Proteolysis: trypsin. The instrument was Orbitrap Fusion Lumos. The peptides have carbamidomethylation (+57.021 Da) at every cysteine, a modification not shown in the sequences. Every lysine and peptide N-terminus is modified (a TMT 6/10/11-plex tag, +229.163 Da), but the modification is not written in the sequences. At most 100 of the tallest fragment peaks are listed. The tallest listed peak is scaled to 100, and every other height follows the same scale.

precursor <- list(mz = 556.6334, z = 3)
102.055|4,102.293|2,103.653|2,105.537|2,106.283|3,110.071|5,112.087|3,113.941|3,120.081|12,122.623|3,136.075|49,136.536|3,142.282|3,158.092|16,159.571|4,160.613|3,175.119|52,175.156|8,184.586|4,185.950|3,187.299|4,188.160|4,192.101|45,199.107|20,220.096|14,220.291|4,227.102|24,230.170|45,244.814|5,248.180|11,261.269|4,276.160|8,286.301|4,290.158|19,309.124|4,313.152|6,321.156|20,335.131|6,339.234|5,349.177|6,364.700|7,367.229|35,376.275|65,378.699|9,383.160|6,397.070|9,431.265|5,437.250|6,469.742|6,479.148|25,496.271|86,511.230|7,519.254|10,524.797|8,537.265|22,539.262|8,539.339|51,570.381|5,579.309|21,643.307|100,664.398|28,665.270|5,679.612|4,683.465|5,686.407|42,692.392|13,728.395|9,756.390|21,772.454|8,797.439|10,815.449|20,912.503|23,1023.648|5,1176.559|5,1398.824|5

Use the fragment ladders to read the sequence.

Precursor at m/z 556.6334 and 3+, hence neutral mass 1666.878 Da.

For the y series, read from the C-terminus and start from water plus a proton (19.018):
y1 376.275: +357.257 = K(+229.16)
y2 539.339: +163.064 = Y
y3 686.407: +147.068 = F
y4 815.449: +129.042 = E
y5 912.503: +97.054 = P
MH+ - last y ion: 755.38 = a stretch that the mass alone does not identify

b ladder as read from the N-terminus, with a proton (1.007) as the base:
b1 367.229: +366.222 = H with the terminal +229.16
b2 496.271: +129.042 = E
b3 643.307: +147.036 = M(+15.99)
b4 756.390: +113.083 = L/I

HEM(ox)LPEFYK, calculated mass 1666.879 Da, is the peptide that was matched. Note that the steps do not separate L from I.

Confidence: confident, 99%
Peak labels:
ion	m/z
E immonium	102.055
H immonium	110.071
F immonium	120.081
Y immonium	136.075
PE-CO internal	199.107
PE internal	227.102
tag ion	230.170
b3-H2O^2+	313.152
a1	339.234
b1	367.229
y1	376.275
b4^2+	378.699
b2	496.271
y2	539.339
b3-CH4SO	579.309
b3	643.307
y3	686.407
b4-CH4SO	692.392
a4	728.395
b4	756.390
y4-H2O	797.439
y4	815.449
y5	912.503